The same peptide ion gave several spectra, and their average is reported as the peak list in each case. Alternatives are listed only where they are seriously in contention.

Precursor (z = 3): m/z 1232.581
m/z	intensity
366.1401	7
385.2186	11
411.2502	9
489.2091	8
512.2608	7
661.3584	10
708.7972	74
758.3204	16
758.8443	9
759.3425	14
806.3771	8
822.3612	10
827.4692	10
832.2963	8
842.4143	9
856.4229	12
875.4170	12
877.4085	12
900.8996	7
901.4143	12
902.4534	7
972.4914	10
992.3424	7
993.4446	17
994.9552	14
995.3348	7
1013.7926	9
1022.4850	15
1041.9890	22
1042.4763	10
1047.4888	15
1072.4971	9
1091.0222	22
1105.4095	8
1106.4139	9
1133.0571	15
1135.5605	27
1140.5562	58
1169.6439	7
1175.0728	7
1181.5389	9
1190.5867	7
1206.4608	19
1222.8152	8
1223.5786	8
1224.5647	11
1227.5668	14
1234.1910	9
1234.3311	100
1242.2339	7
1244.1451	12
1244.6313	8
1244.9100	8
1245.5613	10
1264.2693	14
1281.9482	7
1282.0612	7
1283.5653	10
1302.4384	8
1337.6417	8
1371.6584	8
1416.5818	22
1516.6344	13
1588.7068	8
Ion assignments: 385.22 = int WVV; 411.25 = int VPIT; 708.80 = y11++; 758.32 = y12++; 832.30 = y6; 875.42 = b7; 900.90 = y14++; 901.41 = y14++ iso1; 992.34 = y7; 993.44 = y16++; 1022.49 = b8; 1105.41 = y8; 1106.41 = y8 iso1; 1135.56 = b9; 1206.46 = y9; 1337.64 = y24++; 1416.58 = y11
Hits:
- FQLEQTQFLSSGSTGVGQWVVPITLC(cam)C(cam)C(cam)SYSR - 90%
Mods: carbamidomethylation on C26, carbamidomethylation on C27 and carbamidomethylation on C28 | Elemental formula: C161H247N43O51S3 | Cleavages seen: 11 of 31

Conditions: Species: Zea mays. Note that fragmentation was by CID.